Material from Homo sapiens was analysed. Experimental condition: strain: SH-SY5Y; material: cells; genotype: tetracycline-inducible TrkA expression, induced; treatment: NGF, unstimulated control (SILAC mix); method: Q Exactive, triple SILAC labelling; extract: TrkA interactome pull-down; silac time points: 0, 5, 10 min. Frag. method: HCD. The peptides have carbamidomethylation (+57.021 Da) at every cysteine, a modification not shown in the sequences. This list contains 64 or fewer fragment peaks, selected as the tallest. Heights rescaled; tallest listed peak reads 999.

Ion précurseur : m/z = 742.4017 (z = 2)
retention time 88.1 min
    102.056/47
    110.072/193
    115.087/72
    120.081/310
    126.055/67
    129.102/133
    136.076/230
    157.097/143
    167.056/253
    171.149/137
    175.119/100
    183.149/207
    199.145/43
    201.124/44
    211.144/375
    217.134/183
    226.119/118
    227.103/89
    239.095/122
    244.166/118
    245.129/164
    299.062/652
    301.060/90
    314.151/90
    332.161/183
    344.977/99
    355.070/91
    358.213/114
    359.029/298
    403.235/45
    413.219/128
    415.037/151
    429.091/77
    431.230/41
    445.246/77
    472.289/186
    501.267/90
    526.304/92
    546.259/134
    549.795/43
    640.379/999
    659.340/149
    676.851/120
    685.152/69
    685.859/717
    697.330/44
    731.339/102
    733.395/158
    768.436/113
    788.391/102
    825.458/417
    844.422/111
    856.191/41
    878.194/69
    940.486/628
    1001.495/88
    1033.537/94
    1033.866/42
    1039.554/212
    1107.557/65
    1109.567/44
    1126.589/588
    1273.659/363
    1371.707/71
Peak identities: {"640.379": "y_6", "685.859": "y_13²⁺", "940.486": "y_9", "1126.589": "y_11", "825.458": "y_8", "211.144": "b_2", "1273.659": "y_12", "120.081": "Imm-F", "1039.554": "y_10", "183.149": "a_2", "472.289": "y_4", "217.134": "int. PF-CO", "332.161": "int. PFS", "245.129": "int. PF", "733.395": "precursor-H2O²⁺", "659.340": "b_6", "546.259": "int. PFSVD", "676.851": "y_13-H2O²⁺", "226.119": "int. QP", "358.213": "b_3", "768.436": "y_7", "844.422": "b_8", "175.119": "y_1", "526.304": "b_5-H2O", "314.151": "int. PFS-H2O", "445.246": "b_4", "201.124": "int. SL", "1109.567": "b_11", "431.230": "int. PFSV"}
Ranking:
* IPFSVDGQPAPSLR: near certain, 99%
Mods: none
Formula: C67H106N18O20
Monoisotopic mass: 1482.7831 Da
Mass error: +3.9 ppm
Bond coverage: 11 of 13
Protein match: High affinity nerve growth factor receptor (NTRK1, P04629)
Position in protein: 301-314
Neutral mass: 1482.789 Da